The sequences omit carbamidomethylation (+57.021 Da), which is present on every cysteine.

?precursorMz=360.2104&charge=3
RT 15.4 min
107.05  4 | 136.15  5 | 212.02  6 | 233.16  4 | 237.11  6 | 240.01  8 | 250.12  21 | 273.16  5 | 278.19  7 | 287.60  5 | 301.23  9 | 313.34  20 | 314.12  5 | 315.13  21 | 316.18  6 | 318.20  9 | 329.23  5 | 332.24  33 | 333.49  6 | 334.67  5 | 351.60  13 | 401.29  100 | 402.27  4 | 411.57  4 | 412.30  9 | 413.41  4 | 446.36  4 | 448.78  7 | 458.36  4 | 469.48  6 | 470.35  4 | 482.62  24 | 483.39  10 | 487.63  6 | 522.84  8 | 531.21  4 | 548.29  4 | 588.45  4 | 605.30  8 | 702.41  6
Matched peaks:
* 313.34 = y2 +R(+10)Q
* 412.30 = y3 +V
* 548.29 = y4 +K(+8)
* 605.30 = y5 +G
* 702.41 = y6 +P
* 351.60 = y6++
* 401.29 = y7++ +V
* 482.62 = y8++ +Y
* 278.19 = b2 +NY
* 531.21 = b5 +VPG
* 250.12 = a2
* 136.15 = immonium Y
Plausible peptides:
1) NYVPGK(+8)VR(+10)Q: firm
Mods: a heavy SILAC label on K6 and a heavy SILAC label on R8 | Molecular formula: C35[13C]12H77N9[15N]6O13 | Monoisotopic mass: 1077.6050 Da | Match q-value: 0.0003 | Source protein: Sorting nexin-12 (SNX12, Q9UMY4) | Species: Homo sapiens

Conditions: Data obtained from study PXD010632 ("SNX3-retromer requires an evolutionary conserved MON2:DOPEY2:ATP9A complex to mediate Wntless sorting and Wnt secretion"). Organism of origin: Homo sapiens. SILAC-labelled (light/medium/heavy) RPE-1 cells lysed in NP40 buffer; GFP nanotrap immunoisolation; pooled beads eluted in LDS buffer; SDS-PAGE separation; LC-MS/MS on LTQ Orbitrap Velos. Recorded for this sample: strain: RPE-1; material: cell lysate; extract: GFP nanotrap immunoprecipitation; silac channels: GFP (light), GFP-SNX3 (medium), GFP-SNX12 (heavy). Digest: trypsin. Mass spectrometer: LTQ Orbitrap Velos. Fragmentation method: CID. MS2 resolution: low (0.5 m/z tolerance).